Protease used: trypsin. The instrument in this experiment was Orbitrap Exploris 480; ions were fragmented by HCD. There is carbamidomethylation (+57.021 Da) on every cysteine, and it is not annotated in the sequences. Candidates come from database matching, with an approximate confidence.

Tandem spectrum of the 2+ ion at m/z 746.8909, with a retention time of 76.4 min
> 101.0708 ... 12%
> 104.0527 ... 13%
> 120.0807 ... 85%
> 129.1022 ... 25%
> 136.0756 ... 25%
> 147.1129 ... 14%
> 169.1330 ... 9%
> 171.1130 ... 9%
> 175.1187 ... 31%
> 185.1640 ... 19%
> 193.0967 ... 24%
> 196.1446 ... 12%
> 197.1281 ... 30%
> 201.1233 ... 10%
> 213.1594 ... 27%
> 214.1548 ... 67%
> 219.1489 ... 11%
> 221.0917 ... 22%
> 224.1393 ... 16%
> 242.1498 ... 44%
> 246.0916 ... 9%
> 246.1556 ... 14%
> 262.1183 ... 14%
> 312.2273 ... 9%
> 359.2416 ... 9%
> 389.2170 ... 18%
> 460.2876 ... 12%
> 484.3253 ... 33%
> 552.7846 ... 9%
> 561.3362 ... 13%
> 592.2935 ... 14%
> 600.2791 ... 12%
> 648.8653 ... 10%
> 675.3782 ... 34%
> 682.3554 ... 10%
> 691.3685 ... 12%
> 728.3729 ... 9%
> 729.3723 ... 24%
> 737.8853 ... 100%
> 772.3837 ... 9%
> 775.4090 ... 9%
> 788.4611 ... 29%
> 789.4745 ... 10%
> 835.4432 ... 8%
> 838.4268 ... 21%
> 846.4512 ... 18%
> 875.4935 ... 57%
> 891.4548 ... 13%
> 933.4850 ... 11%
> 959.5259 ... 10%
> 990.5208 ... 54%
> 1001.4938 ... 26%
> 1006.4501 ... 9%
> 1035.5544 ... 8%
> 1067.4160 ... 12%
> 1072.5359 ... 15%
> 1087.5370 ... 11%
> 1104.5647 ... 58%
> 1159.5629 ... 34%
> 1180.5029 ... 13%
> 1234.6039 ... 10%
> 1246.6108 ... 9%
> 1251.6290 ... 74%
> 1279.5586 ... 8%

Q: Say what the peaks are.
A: 101.0708 a1+; 120.0807 imm. F; 175.1187 y1+; 201.1233 internal-SL; 214.1548 a2+; 224.1393 b2-H2O+; 242.1498 b2+; 246.1556 y2+; 262.1183 internal-FN; 359.2416 y3+; 389.2170 b3+; 460.2876 y4+; 552.7846 y10++; 561.3362 y5+; 600.2791 b5-H2O+; 675.3782 y6+; 737.8853 parent-H2O++; 788.4611 y7+; 875.4935 y8+; 990.5208 y9+; 1087.5370 y10-NH3+; 1104.5647 y10+; 1234.6039 y11-NH3+; 1251.6290 y11+

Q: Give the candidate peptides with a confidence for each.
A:
1. QLFNDSLNTTLAR (0.99)

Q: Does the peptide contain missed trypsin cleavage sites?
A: Missed sites: 0.